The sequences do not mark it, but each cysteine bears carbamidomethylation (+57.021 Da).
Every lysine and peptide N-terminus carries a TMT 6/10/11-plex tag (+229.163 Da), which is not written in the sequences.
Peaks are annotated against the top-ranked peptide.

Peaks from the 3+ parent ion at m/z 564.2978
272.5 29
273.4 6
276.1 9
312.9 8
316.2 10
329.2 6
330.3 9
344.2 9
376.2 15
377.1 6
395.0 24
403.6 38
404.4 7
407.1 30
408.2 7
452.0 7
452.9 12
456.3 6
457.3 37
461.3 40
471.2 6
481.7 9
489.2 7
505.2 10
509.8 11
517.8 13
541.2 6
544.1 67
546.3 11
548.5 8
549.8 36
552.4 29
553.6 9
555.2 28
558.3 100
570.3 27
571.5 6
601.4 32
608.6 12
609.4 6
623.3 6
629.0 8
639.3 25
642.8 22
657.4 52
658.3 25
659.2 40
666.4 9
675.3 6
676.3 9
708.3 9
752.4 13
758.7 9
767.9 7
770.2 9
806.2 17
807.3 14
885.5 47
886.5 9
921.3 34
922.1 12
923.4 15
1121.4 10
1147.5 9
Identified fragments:
y4++: 272.5
y2+: 276.1
a1+: 316.2
y5++: 330.3
b1+: 344.2
y6++: 403.6
y3+: 407.1
y3+ M+1: 408.2
b2+: 457.3
y7++: 461.3
y8++: 517.8
y4+: 544.1
b3-H2O+ or y9-H2O++: 552.4
parent-H2O+++: 558.3
b3+: 570.3
b3+ M+1: 571.5
b4-H2O+: 639.3
b9++: 642.8
b4+: 657.4
b4+ M+1: 658.3
y5+: 659.2
b10++: 708.3
b5-H2O+: 752.4
b11++: 758.7
b5+: 770.2
y6+: 806.2
b6+: 885.5
b6+ M+1: 886.5
y7+: 921.3
y7+ M+1: 922.1
y9+: 1121.4
b8+: 1147.5
Proposed peptide: NLLSIDFDHMTR
Probability: 0.99
Other contenders: none found
Molecular formula: C71[13C]4H120N19[15N]O22S
Calculated monoisotopic mass: 1689.8711 Da
Share of listed intensity explained: 69%
Backbone bonds with an ion: 11 of 11
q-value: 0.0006
Protein: Teneurin-1 (Tenm1, Q9WTS4)
Residues: 1801-1812
Neutral mass: 1689.872 Da
Residues whose order the peaks leave open: none

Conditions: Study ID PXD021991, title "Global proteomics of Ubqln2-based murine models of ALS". The study's record names Homo sapiens and Mus musculus. Conditions of this sample: material: hippocampus; tmt channels: Ubqln2 knockout and wild type littermates mixed; method: TMT10-plex SPS-MS3, Orbitrap Fusion; fraction: 2. Digestion enzyme: trypsin. Fragmentation type: CID. Expect fragment mass errors of up to 0.5 m/z.